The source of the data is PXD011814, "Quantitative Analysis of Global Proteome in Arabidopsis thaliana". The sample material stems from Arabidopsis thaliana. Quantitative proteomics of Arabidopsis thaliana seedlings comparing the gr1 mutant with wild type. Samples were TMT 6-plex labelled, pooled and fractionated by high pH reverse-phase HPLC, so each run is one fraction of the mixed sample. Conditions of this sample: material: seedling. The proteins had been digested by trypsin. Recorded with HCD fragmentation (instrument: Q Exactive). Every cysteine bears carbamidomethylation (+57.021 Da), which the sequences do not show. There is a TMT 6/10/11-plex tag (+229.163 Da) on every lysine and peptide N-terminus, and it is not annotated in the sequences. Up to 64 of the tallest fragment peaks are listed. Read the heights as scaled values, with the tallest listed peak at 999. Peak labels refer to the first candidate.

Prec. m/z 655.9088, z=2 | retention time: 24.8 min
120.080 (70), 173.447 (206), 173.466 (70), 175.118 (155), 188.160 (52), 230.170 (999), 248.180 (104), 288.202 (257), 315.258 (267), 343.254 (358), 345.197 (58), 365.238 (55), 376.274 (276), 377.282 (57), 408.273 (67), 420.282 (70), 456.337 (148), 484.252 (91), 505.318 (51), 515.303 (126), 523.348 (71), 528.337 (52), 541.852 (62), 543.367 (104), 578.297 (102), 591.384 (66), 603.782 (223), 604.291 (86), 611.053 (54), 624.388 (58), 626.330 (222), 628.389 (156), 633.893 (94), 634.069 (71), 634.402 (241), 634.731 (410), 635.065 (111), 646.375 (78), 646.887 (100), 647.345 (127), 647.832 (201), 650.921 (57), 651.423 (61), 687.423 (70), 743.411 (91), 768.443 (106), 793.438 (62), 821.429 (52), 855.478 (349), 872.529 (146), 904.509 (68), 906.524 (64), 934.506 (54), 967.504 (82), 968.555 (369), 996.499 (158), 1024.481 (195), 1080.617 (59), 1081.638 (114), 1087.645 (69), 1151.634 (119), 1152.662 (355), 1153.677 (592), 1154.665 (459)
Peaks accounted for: 376.27 y1 +K | 523.35 y2 +F | 624.39 y3 +T | 768.44 y5 +GS | 855.48 y6 +S | 968.56 y7 +I | 343.25 b1 +I | 456.34 b2 +I | 543.37 b3 +S | 687.42 b5 +GS | 315.26 a1 | 120.08 F immonium | 230.17 cleaved tag
Best candidate: IISGSTFK (very strong)
Modified residues: only the fixed ones
Formula: C55[13C]8H105N11[15N]2O16
Monoisotopic mass: 1309.8011 Da
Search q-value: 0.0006
Order not shown by the fragments: G4-S5